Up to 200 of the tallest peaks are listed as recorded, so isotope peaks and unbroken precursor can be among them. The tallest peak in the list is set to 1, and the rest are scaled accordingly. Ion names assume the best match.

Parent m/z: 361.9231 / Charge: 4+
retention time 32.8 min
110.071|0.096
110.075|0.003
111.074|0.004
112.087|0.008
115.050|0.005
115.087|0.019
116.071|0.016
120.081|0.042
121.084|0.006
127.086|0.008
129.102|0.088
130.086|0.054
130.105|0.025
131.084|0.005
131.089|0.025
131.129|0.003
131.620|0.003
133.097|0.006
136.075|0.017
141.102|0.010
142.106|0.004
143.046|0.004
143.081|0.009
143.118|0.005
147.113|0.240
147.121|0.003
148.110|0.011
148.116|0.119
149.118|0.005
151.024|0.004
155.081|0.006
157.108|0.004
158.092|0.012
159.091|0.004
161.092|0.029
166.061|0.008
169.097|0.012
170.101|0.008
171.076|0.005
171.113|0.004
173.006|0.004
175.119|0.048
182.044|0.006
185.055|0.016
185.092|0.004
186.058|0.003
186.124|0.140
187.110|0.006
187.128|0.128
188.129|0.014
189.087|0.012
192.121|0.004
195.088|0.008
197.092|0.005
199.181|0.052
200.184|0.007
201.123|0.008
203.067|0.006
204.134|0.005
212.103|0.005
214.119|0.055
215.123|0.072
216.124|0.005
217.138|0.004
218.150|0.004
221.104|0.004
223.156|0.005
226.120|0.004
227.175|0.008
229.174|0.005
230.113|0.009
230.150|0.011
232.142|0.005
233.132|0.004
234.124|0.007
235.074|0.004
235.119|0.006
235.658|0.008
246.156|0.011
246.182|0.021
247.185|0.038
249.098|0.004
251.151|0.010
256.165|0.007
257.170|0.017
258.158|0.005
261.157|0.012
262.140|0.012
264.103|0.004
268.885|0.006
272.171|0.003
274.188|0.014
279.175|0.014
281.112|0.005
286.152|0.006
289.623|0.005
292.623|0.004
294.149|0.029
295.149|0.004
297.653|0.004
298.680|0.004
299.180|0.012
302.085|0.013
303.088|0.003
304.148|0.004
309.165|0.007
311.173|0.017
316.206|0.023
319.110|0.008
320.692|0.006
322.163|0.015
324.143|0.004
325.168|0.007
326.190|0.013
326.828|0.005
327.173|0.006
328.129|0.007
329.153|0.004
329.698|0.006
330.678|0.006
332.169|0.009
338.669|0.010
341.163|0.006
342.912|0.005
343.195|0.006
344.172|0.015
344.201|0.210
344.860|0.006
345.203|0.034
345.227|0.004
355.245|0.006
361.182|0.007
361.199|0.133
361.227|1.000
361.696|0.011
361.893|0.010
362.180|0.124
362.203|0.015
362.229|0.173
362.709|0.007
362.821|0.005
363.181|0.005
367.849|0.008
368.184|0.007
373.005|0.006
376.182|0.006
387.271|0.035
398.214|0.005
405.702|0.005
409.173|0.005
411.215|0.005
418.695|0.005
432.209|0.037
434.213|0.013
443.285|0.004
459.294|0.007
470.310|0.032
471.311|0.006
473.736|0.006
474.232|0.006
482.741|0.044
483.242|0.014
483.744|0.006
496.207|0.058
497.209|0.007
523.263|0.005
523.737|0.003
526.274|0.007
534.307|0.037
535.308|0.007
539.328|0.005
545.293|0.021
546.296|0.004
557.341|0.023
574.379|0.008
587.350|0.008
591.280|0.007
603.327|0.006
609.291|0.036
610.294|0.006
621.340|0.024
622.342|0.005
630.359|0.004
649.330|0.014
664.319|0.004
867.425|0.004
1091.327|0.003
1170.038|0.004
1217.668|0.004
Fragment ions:
y1+ +K	147.113
y2+ +G	204.134
y3+ +G	261.157
y3++	131.084
y4+ +H	398.214
y5+ +Q	526.274
y6++ +H	332.169
y7++ +F	405.702
y8+ +G	867.425
y8++	434.213
y9++ +P	482.741
y9+++	322.163
y10+++ +H	367.849
y1-H2O+	129.102
y1-NH3+	130.086
y2-H2O+	186.124
y2-NH3+	187.110
y9-NH3++	474.232
a2+	203.067
Imm-H	110.071
Imm-F	120.081
Imm-H M+1	111.074
Imm-F M+1	121.084
y1-H2O+ M+1	130.105
y10+++ M+1	368.184
y9++ M+1	483.242
y9++ M+2	483.744
Peptide call: DDIHPGFHQHGGK
Match confidence: 0.99
Mods: none
Formula: C63H89N21O19
Intensity explained: 20%
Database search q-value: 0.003
Organism: Dehalobacter restrictus
Termini: one end was not made by the enzyme

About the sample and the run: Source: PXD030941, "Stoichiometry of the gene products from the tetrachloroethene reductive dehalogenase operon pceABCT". organism=Dehalobacter restrictus. Enzyme used for proteolysis: trypsin. For these measurements the instrument was Orbitrap Exploris 480 and fragmentation was done by HCD.